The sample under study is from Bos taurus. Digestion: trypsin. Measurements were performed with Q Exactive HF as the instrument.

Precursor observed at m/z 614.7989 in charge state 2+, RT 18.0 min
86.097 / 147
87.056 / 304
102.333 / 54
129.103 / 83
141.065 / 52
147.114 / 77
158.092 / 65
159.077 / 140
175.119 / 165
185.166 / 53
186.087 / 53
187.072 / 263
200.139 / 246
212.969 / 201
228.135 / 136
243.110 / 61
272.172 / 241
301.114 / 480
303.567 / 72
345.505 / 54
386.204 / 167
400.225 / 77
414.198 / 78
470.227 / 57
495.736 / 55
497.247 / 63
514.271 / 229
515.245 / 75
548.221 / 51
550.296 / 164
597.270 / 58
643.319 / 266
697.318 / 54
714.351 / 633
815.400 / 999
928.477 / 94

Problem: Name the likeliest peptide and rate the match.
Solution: GENLTAENQPR
Confidence: very high

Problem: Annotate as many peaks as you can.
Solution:
- 175.119: y1
- 272.172: y2
- 400.225: y3
- 514.271: y4
- 643.319: y5
- 714.351: y6
- 815.400: y7
- 928.477: y8
- 187.072: b2
- 301.114: b3
- 414.198: b4
- 515.245: b5
- 158.092: y1-NH3
- 497.247: y4-NH3
- 697.318: b7-H2O
- 159.077: a2
- 386.204: a4
- 200.139: internal NL-CO
- 228.135: internal NL
- 243.110: internal NQ
- 86.097: immonium L/I
- 87.056: immonium N